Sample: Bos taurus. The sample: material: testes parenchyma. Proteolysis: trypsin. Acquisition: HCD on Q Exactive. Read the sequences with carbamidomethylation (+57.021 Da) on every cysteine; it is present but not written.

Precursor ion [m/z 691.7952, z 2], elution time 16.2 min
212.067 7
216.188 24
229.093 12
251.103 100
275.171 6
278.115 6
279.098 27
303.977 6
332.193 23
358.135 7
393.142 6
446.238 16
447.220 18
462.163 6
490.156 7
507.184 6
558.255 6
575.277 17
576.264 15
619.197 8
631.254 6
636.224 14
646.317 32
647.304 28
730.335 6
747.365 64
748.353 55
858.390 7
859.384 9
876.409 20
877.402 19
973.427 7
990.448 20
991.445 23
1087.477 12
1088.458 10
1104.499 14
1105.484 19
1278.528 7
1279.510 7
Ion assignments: 229.093 (internal-NN), 251.103 (a2), 275.171 (y3), 278.115 (internal-YN), 279.098 (b2), 332.193 (y4), 358.135 (internal-NNE), 393.142 (b3), 446.238 (y5), 490.156 (b4-NH3), 507.184 (b4), 558.255 (y6-NH3), 575.277 (y6), 619.197 (b5-NH3), 636.224 (b5), 646.317 (y7), 730.335 (y8-NH3), 747.365 (y8), 858.390 (y9-H2O), 859.384 (y9-NH3), 876.409 (y9), 973.427 (y10-NH3), 990.448 (y10), 991.445 (y10 M+1), 1087.477 (y11-NH3), 1104.499 (y11)
Suggested sequence: DYNNETAENGGAK
Chance of being right: 99%
Elemental formula: C55H83N17O25; Monoisotopic mass: 1381.5746 Da; Error: +0.9 ppm; Share of listed intensity explained: 68%; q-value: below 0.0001; Observed mass: 1381.576 Da; Order not shown by the fragments: D1-Y2, G11-K13